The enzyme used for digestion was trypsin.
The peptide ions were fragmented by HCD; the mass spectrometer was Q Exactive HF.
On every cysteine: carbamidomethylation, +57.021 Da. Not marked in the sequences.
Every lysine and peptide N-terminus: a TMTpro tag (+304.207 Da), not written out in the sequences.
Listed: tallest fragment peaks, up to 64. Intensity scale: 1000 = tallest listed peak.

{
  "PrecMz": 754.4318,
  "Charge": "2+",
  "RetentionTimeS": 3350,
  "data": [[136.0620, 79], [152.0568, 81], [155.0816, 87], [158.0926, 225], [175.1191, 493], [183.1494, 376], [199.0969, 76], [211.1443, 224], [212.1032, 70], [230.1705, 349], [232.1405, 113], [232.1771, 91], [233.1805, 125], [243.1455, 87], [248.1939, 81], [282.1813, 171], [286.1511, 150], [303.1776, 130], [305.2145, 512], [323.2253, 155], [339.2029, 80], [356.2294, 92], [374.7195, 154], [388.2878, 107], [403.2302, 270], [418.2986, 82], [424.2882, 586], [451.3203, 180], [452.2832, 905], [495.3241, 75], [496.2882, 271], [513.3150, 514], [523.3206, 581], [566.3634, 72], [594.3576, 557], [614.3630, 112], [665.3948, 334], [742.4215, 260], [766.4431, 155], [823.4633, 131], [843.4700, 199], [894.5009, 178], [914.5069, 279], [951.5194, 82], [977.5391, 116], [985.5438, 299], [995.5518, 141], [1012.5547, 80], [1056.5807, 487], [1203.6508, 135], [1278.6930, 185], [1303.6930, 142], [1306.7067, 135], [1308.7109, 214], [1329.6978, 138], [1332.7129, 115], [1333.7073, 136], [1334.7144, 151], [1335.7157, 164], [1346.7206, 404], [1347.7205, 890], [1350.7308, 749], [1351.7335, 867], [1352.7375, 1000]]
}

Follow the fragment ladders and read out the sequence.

At charge 2+, a precursor m/z of 754.4318 gives a neutral mass of 1506.849 Da.

y-ion series, C-terminus onward, starting at 19.018 (water plus a proton):
y1 175.1191: +156.1013 = R
y2 232.1405: +57.0214 = G
y3 303.1776: +71.0371 = A
y5 513.3150: +210.1374 = a mass that would fit L/I + P
y6 614.3630: +101.0480 = T
y ion 742.4215: +128.0585 = a mass that would fit Q, or A + G
y ion 843.4700: +101.0485 = T
y ion 914.5069: +71.0369 = A
y ion 985.5438: +71.0369 = A
y ion 1056.5807: +71.0369 = A
Subtract the last y ion from the whole peptide (MH+): 451.28 = F with the terminal +304.21

b series (read from the N-terminus; start 1.007, a proton):
b1 452.2832: +451.2759 = F with the terminal +304.21
b2 523.3206: +71.0374 = A
b3 594.3576: +71.0370 = A
b4 665.3948: +71.0372 = A
b5 766.4431: +101.0483 = T
b6 823.4633: +57.0202 = G
b7 894.5009: +71.0376 = A
b8 995.5518: +101.0509 = T

That gives FAAATGAT<gap 210.1374>AGR; these steps do not settle the rest.

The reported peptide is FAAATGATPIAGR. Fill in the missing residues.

PI weighs 210.137, for the gap of 210.1374.
Calculated mass 1506.848 Da; observed 1506.849 Da.

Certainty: 0.99
Peak annotations:
175.1191	y1
232.1405	y2
303.1776	y3
513.3150	y5
614.3630	y6
742.4215	y8
843.4700	y9
914.5069	y10
985.5438	y11
1056.5807	y12
452.2832	b1
523.3206	b2
594.3576	b3
665.3948	b4
766.4431	b5
823.4633	b6
894.5009	b7
995.5518	b8
158.0926	y1-NH3
286.1511	y3-NH3
496.2882	y5-NH3
977.5391	b8-H2O
424.2882	a1
495.3241	a2
566.3634	a3
183.1494	internal PI-CO
211.1443	internal PI
282.1813	internal PIA
339.2029	internal PIAG
305.2145	cleaved tag